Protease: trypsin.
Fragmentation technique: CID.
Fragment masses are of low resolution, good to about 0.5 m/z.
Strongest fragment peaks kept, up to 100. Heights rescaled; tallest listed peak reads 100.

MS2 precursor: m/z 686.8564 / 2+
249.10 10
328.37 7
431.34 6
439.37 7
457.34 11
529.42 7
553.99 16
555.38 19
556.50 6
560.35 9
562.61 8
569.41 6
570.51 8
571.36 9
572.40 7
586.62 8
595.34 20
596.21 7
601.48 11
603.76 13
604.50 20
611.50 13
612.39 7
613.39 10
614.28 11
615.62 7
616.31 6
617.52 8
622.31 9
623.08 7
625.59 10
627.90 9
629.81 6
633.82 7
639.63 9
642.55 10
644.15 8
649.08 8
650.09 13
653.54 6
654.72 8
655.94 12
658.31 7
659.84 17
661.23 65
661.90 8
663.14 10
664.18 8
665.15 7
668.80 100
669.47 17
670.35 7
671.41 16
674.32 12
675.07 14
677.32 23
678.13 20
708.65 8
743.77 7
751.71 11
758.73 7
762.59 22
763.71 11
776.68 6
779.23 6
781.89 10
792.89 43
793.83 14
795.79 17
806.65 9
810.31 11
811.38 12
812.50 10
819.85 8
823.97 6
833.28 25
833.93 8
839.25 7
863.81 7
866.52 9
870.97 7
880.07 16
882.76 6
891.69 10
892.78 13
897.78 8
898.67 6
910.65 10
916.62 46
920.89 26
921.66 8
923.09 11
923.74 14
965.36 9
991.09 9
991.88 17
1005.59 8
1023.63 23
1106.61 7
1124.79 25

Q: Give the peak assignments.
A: 249.10 y2, 439.37 b4-H2O, 457.34 b4, 811.38 b7, 910.65 b8, 916.62 y8, 1005.59 b9-H2O, 1023.63 b9, 1106.61 b10-H2O, 1124.79 b10

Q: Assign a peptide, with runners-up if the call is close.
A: EVDLPKEVLTTE
Match confidence: 0.99

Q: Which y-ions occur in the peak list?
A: y2 and y8.

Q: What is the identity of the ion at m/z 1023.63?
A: The peak at m/z 1023.63 is assigned to b9, which represents the first 9 residues (EVDLPKEVL), charge 1+.

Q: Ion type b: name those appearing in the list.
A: b4, b7, b8, b9 and b10.

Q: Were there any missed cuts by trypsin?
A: missed=1; after K6.